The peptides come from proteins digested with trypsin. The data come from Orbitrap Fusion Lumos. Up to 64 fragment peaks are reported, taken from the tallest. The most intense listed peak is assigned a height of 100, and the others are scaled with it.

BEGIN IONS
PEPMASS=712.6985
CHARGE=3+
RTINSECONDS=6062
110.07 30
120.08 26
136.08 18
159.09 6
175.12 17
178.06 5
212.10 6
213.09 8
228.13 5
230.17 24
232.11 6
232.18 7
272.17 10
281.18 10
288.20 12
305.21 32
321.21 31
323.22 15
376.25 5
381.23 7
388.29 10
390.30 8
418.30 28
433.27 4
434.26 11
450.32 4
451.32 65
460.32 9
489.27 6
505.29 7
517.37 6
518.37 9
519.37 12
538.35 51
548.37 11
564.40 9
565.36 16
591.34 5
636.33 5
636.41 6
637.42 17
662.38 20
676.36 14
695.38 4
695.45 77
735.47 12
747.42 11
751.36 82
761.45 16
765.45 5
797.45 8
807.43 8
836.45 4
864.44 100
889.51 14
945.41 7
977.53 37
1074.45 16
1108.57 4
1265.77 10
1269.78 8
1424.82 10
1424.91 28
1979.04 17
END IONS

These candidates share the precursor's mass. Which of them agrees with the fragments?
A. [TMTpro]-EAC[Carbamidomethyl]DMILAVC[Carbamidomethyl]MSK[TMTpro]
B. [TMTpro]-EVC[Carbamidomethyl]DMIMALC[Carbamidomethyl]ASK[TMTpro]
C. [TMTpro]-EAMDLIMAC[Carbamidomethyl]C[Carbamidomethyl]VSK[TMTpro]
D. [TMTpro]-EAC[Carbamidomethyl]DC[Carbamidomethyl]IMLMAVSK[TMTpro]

Which one? C, [TMTpro]-EAMDLIMAC[Carbamidomethyl]C[Carbamidomethyl]VSK[TMTpro]. b and y ion matches: 4 for A, 3 for B, 11 for C and 5 for D.

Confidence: almost certain, 99%
Identified fragments:
  451.32 y1+
  538.35 y2+
  637.42 y3+
  797.45 y4+
  434.26 b1+
  505.29 b2+
  636.33 b3+
  751.36 b4+
  864.44 b5+
  977.53 b6+
  1108.57 b7+
  836.45 a5+
  305.21 tag ion
Probably mixed in: [TMTpro]-GQTAVQISQALGLNK[TMTpro], 3+, precursor 712.76. Ions: y2+ 565.36, b3+ 591.34, b4+ 662.38, y4+ 735.47, b5+ 761.45, b6+ 889.51